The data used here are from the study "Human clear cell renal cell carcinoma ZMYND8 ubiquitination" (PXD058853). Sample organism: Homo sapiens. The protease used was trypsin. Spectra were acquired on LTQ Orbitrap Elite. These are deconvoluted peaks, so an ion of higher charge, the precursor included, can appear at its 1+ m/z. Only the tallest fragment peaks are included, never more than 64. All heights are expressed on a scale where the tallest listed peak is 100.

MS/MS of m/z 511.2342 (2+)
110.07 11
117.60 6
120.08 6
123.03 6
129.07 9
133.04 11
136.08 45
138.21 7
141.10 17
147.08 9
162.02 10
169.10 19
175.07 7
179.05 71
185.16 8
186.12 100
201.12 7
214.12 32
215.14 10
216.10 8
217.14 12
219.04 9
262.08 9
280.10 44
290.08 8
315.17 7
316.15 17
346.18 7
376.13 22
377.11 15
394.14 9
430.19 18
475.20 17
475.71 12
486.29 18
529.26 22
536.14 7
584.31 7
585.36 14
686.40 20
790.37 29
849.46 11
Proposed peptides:
* NVTDVVNTC(cam) (prob. 99%)
Theoretical neutral mass: 1020.4546 Da
Source protein: RNA-splicing ligase RtcB homolog (RTCB, Q9Y3I0)
Residues: 477-485
Protein's organism: Homo sapiens
Observed mass: 1020.454 Da
Peptide ends: one end was not made by the enzyme
Residues whose order the peaks leave open: N1-V2
Ion assignments: {"179.05": "y1+", "280.10": "y2+", "394.14": "y3+", "214.12": "b2+", "315.17": "b3+", "430.19": "b4+", "529.26": "b5+", "262.08": "y2-H2O+", "376.13": "y3-H2O+", "377.11": "y3-NH3+", "475.20": "y4-H2O+", "186.12": "a2+", "201.12": "int(VT)", "316.15": "int(VTD)", "133.04": "immonium C(cam)"}